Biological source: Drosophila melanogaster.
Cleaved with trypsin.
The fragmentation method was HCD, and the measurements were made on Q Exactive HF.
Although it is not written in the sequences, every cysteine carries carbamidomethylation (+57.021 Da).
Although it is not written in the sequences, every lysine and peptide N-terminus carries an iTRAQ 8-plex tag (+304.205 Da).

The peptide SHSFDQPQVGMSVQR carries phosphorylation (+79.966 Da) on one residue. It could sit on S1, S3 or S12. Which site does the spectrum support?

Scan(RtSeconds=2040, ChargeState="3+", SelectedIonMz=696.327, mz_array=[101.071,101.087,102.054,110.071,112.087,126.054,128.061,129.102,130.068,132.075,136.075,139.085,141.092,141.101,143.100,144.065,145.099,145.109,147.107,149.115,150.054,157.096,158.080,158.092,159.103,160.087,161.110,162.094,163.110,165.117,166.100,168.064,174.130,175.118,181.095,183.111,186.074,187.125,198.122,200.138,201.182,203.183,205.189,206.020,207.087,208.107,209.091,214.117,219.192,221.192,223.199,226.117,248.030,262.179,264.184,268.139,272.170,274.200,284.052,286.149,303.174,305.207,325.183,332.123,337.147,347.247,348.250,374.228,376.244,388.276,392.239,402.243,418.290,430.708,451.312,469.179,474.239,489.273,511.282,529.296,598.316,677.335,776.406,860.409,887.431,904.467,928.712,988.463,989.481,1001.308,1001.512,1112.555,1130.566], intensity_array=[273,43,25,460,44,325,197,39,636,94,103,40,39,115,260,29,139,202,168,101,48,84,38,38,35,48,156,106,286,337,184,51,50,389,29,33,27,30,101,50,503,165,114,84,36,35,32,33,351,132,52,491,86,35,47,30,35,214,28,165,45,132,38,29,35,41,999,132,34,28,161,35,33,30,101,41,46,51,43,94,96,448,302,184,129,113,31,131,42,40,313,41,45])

The modification resides on S3; written in full, SHS[+79.9663]FDQPQVGMSVQR. With the modification on S3 there is a fit to b1 at 392.239 and b2 at 529.296; with it on S1 there is not. The site that agrees with y6 at 677.335, y7 at 776.406 and y9 at 1001.512 is S3 and not S12.

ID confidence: 99%
Annotation:
y1 175.118
y2 303.174
y3 402.243
y4 489.273
y6 677.335
y7 776.406
y8 904.467
y9 1001.512
b1 392.239
b2 529.296
y1-NH3 158.092
y2-NH3 286.149
y8-NH3 887.431
y10-NH3 1112.555
b2-H2O 511.282
b3-H3PO4 598.316
b5-H3PO4 860.409
b5-H3PO4^2+ 430.708
b6-H3PO4 988.463
internal PQV 325.183
Q immonium 101.071
H immonium 110.071
R-NH3 immonium 112.087
whole tag 305.207